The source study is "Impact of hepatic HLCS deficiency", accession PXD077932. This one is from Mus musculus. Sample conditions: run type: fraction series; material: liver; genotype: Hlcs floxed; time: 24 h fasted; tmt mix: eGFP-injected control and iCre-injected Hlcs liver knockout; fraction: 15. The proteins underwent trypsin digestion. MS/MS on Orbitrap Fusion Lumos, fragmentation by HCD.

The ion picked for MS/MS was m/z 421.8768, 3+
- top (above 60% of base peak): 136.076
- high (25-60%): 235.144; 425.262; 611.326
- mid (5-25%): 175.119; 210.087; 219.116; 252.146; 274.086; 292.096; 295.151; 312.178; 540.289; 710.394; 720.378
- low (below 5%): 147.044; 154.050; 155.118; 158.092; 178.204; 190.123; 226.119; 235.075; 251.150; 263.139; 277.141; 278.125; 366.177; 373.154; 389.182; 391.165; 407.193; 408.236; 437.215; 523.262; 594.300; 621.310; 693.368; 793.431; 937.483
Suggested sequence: YVGSM(+15.99)VADIHR [0.99]
Elemental formula: C54H86N16O17S
Theoretical neutral mass: 1262.6078 Da
Cleavages seen: 8 of 10
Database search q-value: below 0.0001
Source protein: Fructose-1,6-bisphosphatase 1 (Fbp1, Q9QXD6)
Stretches of unproven order: Y1-V2, G3-S4
Assignments: 175.119 y1, 312.178 y2, 425.262 y3, 540.289 y4, 611.326 y5, 710.394 y6, 263.139 b2, 407.193 b4, 158.092 y1-NH3, 295.151 y2-NH3, 408.236 y3-NH3, 523.262 y4-NH3, 594.300 y5-NH3, 693.368 y6-NH3, 793.431 y7-CH4SO, 937.483 y9-CH4SO, 389.182 b4-H2O, 235.144 a2, 235.075 int. SM(+15.99), 251.150 int. IH, 274.086 int. GSM(+15.99)-H2O, 292.096 int. GSM(+15.99), 366.177 int. DIH, 391.165 int. VGSM(+15.99), 437.215 int. ADIH, 136.076 Imm-Y